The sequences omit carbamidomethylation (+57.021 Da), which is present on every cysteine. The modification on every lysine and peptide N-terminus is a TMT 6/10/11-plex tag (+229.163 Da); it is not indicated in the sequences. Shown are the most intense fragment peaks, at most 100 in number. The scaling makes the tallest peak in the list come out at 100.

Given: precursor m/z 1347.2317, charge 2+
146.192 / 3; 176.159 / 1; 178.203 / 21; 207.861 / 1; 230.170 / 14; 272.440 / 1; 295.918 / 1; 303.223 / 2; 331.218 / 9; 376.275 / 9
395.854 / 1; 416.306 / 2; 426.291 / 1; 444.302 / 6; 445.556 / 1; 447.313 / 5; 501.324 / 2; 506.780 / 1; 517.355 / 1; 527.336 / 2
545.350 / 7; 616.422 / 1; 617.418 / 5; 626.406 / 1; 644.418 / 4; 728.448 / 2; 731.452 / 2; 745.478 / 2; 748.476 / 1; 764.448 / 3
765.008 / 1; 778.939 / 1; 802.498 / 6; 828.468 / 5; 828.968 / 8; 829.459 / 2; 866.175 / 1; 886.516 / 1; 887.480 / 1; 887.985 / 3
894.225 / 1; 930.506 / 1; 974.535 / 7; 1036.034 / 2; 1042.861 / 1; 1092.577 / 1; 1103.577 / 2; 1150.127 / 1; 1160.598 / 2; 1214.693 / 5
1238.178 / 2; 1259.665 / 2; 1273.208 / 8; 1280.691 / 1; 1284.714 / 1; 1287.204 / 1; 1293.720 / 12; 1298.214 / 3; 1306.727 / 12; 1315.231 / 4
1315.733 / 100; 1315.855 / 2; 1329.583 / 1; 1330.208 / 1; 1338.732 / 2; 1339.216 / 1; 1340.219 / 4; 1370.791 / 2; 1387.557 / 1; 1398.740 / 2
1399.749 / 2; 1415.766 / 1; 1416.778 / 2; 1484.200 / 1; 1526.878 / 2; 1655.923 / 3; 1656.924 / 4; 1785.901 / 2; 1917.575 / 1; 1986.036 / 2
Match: TITVSQDEGVRPSTTM[+15.9949]QGLAK
P(correct): 98%
Monoisotopic mass: 2692.4471 Da
Precursor error: +0.6 ppm
Cleavages seen: 14 of 20
Identified fragments:
| m/z | ion |
|---|---|
| 376.28 | y1 |
| 447.31 | y2 |
| 617.42 | y4 |
| 745.48 | y5 |
| 331.22 | b1 |
| 444.30 | b2 |
| 545.35 | b3 |
| 644.42 | b4 |
| 731.45 | b5 |
| 974.54 | b7 |
| 1103.58 | b8 |
| 1160.60 | b9 |
| 1259.67 | b10 |
| 1415.77 | b11 |
| 728.45 | y5-NH3 |
| 1214.69 | y10-CH4SO |
| 1370.79 | y11-CH4SO |
| 1416.78 | y11-H2O |
| 1526.88 | y13-CH4SO |
| 1655.92 | y14-CH4SO |
| 1986.04 | y17-CH4SO |
| 426.29 | b2-H2O |
| 527.34 | b3-H2O |
| 626.41 | b4-H2O |
| 1398.74 | b11-NH3 |
| 303.22 | a1 |
| 416.31 | a2 |
| 517.36 | a3 |
| 616.42 | a4 |
| 1315.23 | precursor-CH4SO++ |
| 230.17 | intact tag |
| 1399.75 | b11-NH3 M+1 |
| 1656.92 | y14-CH4SO M+1 |

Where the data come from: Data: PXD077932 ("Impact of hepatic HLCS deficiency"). Sample origin: Mus musculus. Conditions of this sample: run type: fraction series; material: liver; genotype: Hlcs floxed; time: 24 h fasted; tmt mix: eGFP-injected control and iCre-injected Hlcs liver knockout; fraction: 3. The peptides result from digestion with trypsin. For these measurements the instrument was Orbitrap Fusion Lumos and fragmentation was done by HCD.